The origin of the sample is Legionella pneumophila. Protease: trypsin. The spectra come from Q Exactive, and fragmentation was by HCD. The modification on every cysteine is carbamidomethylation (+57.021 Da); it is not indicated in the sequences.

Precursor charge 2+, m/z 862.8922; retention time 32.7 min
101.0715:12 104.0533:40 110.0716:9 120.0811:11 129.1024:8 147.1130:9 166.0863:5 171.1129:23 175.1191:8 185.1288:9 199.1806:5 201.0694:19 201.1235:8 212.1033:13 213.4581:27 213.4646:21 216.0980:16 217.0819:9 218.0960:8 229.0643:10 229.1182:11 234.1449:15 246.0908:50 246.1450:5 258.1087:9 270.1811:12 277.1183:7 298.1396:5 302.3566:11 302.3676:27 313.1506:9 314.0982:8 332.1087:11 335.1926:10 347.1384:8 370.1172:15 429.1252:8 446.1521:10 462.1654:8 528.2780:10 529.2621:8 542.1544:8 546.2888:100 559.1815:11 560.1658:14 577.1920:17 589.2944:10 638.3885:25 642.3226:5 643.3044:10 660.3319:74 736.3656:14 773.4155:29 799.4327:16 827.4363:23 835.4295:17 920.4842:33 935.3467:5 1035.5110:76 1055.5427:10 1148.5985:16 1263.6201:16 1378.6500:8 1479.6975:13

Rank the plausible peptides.
MNTDDIDFINPNTSK
ID confidence: 99%

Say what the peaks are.
Imm-M (104.0533), Imm-F (120.0811), y1-H2O (129.1024), y1 (147.1130), int. DI-CO (201.1235), int. NP (212.1033), int. NT (216.0980), int. TD (217.0819), a2 (218.0960), b2-NH3 (229.0643), int. DI (229.1182), y2 (234.1449), b2 (246.0908), int. PNT (313.1506), int. TDD-H2O (314.0982), int. TDD (332.1087), y3 (335.1926), b3 (347.1384), int. NTDD (446.1521), b4 (462.1654), y5-H2O (528.2780), y5-NH3 (529.2621), y5 (546.2888), b5-H2O (559.1815), b5-NH3 (560.1658), b5 (577.1920), y6-H2O (642.3226), y6-NH3 (643.3044), y6 (660.3319), y7 (773.4155), y8 (920.4842), b8-NH3 (935.3467), y9 (1035.5110), y10 (1148.5985), y11 (1263.6201), y12 (1378.6500), y13 (1479.6975)

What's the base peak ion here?
Peak at m/z 546.2888, assigned y5: the last 5 residues (PNTSK), charge 1+.

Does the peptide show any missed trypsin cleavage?
Count: 0.

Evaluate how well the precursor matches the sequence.
The calculated m/z comes out at 862.8934, for an error of -1.4 ppm.

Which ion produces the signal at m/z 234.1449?
m/z 234.1449 is assigned as y2, that is, the last 2 residues (SK), charge 1+.